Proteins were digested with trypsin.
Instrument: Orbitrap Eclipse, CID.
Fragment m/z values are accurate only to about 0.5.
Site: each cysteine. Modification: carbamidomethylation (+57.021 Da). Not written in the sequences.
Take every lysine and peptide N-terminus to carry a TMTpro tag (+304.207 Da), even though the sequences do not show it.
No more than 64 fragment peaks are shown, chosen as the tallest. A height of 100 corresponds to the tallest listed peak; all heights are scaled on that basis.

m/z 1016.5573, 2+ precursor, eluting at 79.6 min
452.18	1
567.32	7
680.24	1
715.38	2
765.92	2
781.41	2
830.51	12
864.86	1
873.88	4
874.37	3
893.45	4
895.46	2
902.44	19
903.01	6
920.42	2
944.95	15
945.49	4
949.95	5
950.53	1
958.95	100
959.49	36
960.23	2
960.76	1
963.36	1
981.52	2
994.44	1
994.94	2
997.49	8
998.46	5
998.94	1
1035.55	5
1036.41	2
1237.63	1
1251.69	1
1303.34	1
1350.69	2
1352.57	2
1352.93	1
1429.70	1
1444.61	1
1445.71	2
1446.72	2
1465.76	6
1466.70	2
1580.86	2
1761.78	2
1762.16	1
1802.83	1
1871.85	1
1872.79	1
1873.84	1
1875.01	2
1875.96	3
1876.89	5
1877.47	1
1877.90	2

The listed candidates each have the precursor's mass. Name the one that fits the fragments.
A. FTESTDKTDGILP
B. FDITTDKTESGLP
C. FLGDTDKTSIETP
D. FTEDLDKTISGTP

FDITTDKTESGLP, candidate B. Match counts for b and y ions: 5 for A, 17 for B, 3 for C and 4 for D.

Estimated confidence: 0.99
Assigned peaks: 567.32 b2; 715.38 b7++; 765.92 b8++; 830.51 b9++; 873.88 b10++; 893.45 b11-H2O++; 902.44 b11++; 958.95 b12++; 997.49 b6; 998.46 b6 13C; 1035.55 y7; 1036.41 y7 13C; 1465.76 y11; 1466.70 y11 13C; 1580.86 y12